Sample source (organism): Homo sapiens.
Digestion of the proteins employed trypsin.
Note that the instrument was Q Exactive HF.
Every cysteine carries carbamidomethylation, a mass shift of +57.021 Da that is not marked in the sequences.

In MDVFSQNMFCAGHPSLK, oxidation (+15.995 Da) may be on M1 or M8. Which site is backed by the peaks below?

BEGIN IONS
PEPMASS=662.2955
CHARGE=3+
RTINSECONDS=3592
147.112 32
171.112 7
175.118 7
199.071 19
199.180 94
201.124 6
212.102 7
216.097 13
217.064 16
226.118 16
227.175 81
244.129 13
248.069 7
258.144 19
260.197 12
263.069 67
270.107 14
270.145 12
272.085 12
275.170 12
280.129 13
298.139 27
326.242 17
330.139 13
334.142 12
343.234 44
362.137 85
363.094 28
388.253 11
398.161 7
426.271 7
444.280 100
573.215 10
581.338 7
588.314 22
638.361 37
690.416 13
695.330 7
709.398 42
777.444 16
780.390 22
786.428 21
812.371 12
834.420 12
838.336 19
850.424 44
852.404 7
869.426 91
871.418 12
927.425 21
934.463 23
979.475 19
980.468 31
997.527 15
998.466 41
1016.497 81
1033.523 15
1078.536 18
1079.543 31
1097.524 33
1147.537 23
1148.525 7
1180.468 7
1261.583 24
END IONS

With the modification on M1 there is a fit to b2 at 263.069, b3 at 362.137 and y11 at 1261.583; with it on M8 there is not. Modification site M1, peptide M[+15.9949]DVFSQNMFCAGHPSLK.

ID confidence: firm, 99%
Explained peaks:
444.280  y4
869.426  y8
362.137  b3
1016.497  y9
263.069  b2
709.398  y7
638.361  y6
147.112  y1
298.139  b3-CH4SO
1261.583  y11
1147.537  y10
838.336  b7
199.071  b2-CH4SO
216.097  internal SQ
330.139  internal SQN
812.371  y14^2
334.142  a3
260.197  y2
852.404  y8-NH3
426.271  y4-H2O
581.338  y5
201.124  internal SL